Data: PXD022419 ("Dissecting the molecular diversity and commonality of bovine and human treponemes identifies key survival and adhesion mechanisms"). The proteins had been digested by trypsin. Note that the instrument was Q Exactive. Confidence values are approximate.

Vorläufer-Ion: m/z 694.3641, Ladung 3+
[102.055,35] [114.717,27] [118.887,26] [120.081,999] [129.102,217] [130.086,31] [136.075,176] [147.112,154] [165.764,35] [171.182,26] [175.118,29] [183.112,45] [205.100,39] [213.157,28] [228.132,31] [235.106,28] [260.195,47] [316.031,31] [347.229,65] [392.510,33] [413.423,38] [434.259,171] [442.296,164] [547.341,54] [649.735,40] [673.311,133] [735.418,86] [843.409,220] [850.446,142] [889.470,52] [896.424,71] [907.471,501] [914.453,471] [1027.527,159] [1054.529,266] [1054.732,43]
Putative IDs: {"KTAEENLGALFGDSTLSSLK": 0.99}
Mods: none
Calculated monoisotopic mass: 2080.0688 Da
Precursor mass error: +0.8 ppm
Matched intensity: 80%
Neutral mass: 2080.070 Da
Stretches of unproven order: K1-N6, L7-G8, S14-T15
Marked peaks: immonium F = 120.08 | y9 = 907.47 | b9 = 914.45 | y10 = 1054.53 | b8 = 843.41 | y1-H2O = 129.10 | y4 = 434.26 | b10 = 1027.53 | y1 = 147.11 | y8 = 850.45 | b6 = 673.31 | y7 = 735.42 | y3 = 347.23 | y5 = 547.34 | y2 = 260.20 | immonium E = 102.06 | int NL = 228.13 | y1-NH3 = 130.09